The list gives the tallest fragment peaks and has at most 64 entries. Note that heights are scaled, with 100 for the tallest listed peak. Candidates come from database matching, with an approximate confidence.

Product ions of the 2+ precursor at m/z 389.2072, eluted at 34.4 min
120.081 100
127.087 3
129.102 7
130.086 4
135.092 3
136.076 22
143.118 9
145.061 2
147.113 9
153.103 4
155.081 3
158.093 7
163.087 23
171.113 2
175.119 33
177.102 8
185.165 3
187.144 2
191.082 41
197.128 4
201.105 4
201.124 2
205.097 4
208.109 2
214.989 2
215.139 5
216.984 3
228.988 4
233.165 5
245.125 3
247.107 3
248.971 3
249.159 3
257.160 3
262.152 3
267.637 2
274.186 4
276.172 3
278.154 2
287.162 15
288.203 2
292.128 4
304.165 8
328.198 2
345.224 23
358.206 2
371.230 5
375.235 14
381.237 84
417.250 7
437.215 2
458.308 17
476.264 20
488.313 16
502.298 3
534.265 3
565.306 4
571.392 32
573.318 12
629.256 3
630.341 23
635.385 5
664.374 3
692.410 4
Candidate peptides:
1. FGPMGIR (99%)
PTMs: none; Chemical formula: C35H56N10O8S; Error: -0.6 ppm; Bonds covered: 6 of 6; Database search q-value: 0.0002; Order not fixed by the main ion series: none
Ion assignments: y1 at 175.12, y2 at 288.20, y3 at 345.22, y4 at 476.26, y5 at 573.32, y5^2 at 287.16, y6 at 630.34, b2 at 205.10, y1-NH3 at 158.09, y3-NH3 at 328.20, a2 at 177.10, immonium F at 120.08

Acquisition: Recorded for this sample: organism: Metallosphaera javensis; material: whole cells; treatment: none (host monoculture). Enzymatic digestion was performed using trypsin. MS/MS on Orbitrap Exploris 480, fragmentation by HCD.